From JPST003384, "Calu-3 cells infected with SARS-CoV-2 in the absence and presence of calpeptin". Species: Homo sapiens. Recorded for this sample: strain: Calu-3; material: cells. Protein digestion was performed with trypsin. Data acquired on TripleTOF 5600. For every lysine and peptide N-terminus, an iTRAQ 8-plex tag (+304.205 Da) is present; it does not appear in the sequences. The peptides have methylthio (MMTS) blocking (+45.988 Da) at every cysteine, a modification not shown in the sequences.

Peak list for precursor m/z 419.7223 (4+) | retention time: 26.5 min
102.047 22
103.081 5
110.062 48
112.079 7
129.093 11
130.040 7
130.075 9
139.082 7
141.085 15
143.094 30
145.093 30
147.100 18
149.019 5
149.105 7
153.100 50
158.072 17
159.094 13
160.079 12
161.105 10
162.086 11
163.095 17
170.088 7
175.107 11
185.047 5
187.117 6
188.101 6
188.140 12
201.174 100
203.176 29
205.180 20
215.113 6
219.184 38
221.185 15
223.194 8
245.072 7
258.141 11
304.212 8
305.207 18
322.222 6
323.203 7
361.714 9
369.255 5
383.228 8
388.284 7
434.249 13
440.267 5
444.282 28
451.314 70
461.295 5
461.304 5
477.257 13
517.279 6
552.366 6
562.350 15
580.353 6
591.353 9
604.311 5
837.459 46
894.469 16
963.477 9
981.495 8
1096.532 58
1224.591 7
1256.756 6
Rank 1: RFNDGSDEK
Conf.: 90%
PTMs: only the fixed ones; Calculated mass: 1674.8787 Da; Explained intensity: 24%; Cleavages seen: 7 of 8; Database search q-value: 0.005; Precursor neutral mass: 1674.860 Da
Marked peaks: {"451.314": "y1", "1096.532": "b7", "837.459": "b4", "894.469": "b5", "562.350": "y2-H2O", "361.714": "b3++", "591.353": "b2-NH3", "963.477": "b6-H2O", "981.495": "b6", "580.353": "y2", "461.304": "b1"}